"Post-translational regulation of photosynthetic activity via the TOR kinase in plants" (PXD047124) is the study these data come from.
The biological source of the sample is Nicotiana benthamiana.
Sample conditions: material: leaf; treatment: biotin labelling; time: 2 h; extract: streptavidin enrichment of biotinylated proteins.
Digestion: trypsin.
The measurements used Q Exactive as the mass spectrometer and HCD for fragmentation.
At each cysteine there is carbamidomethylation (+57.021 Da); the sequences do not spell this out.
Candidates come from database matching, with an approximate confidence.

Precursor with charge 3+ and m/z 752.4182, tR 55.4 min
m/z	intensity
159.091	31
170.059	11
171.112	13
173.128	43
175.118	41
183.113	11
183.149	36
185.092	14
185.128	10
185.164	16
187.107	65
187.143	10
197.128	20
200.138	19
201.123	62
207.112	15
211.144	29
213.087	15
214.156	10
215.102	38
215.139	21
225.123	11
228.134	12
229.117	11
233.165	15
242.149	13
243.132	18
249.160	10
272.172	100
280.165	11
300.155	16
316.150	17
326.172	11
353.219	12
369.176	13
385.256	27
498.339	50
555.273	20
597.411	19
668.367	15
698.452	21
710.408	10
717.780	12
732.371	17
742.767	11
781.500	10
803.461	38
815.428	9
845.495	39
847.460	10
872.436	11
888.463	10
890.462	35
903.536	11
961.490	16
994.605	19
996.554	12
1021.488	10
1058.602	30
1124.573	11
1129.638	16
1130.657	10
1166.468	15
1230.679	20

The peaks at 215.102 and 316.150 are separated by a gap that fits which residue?
Measured gap 101.048 versus residue mass 101.048: a match to threonine (T).

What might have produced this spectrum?
DVTPLSLGLETAGGVM[+15.9949]TVLIPR (99%)

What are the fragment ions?
175.118	y1
272.172	y2
385.256	y3
498.339	y4
597.411	y5
698.452	y6
845.495	y7
1058.602	y10
1129.638	y11
1230.679	y12
215.102	b2
316.150	b3
994.605	y10-CH4SO
187.107	a2
300.155	internal GLE

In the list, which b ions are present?
b2 and b3.

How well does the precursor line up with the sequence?
Since the calculated m/z is 752.4154, the error works out to +3.8 ppm.

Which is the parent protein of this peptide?
Heat shock 70 kDa protein-like (LOC104222357, A0A1U7VZU0, Nicotiana sylvestris), residues 400 to 421; it is shared, with other genes numbering 17.